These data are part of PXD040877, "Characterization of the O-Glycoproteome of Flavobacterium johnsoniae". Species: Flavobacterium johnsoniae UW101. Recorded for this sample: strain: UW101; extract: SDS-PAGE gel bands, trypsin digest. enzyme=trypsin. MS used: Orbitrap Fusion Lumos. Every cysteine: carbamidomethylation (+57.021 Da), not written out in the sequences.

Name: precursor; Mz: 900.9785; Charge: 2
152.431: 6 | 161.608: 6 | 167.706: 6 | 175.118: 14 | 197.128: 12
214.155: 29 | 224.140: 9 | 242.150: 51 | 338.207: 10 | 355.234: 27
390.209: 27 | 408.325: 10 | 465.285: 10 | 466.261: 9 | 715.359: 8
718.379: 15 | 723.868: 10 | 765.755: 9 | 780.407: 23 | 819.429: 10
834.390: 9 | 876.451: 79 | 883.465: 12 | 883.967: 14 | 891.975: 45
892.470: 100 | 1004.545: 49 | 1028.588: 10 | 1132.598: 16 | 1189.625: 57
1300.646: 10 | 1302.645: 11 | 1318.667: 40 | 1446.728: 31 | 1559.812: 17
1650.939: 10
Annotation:
* 175.118 = y(1) +R
* 390.209 = y(3) +SQ
* 718.379 = y(6) +SQI
* 819.429 = y(7) +T
* 876.451 = y(8) +G
* 1004.545 = y(9) +K
* 1132.598 = y(10) +Q
* 1189.625 = y(11) +G
* 1318.667 = y(12) +E
* 1446.728 = y(13) +Q
* 723.868 = y(13)++
* 1559.812 = y(14) +L
* 780.407 = y(14)++
* 242.150 = b(2) +QL
* 355.234 = b(3) +L
* 1300.646 = y(12)-H2O
* 715.359 = y(13)-NH3++
* 224.140 = b(2)-H2O
* 338.207 = b(3)-NH3
* 465.285 = b(4)-H2O
* 466.261 = b(4)-NH3
* 214.155 = a(2)
* 891.975 = prec-H2O++
* 892.470 = prec-NH3++
ID: QLLQEGQKGTSQISQR
Certainty: high, 99%
Other possibilities: none
Molecular formula: C74H129N25O27; Calculated mass: 1799.9490 Da; Matched intensity: 86%; Cleavages seen: 11 of 15; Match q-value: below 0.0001; Protein: Alginate export domain-containing protein (Fjoh_4630, A5FAZ5); Location: 41-56; Precursor neutral mass: 1799.942 Da